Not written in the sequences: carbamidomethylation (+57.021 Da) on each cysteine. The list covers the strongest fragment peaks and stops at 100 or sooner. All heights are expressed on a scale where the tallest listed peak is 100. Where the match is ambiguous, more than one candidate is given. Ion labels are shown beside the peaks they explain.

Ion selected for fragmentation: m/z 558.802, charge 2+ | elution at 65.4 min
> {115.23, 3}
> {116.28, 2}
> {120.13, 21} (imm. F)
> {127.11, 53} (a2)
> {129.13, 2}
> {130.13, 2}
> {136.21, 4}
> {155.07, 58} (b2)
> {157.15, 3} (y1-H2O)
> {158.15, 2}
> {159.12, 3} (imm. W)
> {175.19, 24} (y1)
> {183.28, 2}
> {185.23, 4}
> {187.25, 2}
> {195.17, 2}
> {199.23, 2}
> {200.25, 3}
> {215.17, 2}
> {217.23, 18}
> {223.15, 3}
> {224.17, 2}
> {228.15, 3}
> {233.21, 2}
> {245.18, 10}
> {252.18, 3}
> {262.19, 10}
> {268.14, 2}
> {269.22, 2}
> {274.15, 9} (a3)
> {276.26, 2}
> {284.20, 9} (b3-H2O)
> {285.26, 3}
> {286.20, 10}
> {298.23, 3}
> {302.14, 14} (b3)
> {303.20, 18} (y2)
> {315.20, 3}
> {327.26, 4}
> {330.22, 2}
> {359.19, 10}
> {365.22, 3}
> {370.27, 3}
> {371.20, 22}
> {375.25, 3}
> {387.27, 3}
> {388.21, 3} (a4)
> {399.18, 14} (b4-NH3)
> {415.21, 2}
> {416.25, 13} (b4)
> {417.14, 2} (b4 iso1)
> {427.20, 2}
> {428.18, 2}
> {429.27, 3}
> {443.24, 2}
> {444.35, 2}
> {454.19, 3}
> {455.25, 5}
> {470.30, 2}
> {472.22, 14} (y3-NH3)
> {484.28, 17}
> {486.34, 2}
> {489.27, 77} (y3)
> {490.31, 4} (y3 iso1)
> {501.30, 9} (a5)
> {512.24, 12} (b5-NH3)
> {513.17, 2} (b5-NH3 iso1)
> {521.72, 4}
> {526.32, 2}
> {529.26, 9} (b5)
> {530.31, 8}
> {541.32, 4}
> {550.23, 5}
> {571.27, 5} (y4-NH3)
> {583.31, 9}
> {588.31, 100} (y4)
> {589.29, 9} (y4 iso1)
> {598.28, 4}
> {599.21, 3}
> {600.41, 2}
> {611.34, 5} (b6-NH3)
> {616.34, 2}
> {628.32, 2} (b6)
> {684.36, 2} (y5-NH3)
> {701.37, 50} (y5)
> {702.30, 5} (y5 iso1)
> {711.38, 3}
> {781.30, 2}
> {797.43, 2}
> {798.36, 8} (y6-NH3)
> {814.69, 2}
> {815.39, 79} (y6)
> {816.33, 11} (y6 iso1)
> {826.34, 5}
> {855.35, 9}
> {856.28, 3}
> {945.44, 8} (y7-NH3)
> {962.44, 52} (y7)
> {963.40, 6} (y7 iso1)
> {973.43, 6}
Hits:
#1 GPFNLVWQR	0.99
Chemical formula: C53H77N15O12 | Intensity explained: 73% | Bond coverage: 7 of 8

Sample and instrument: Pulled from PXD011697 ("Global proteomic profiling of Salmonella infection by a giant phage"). The sample originates from Salmonella phage SPN3US. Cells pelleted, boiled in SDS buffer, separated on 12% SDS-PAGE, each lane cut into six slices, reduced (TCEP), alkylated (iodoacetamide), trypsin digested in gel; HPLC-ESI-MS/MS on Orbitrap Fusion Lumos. Recorded for this sample: material: cells; medium: M9CA medium with glucose. Digestion enzyme: trypsin. The instrument was Orbitrap Fusion Lumos. Fragment m/z values are accurate only to about 0.5.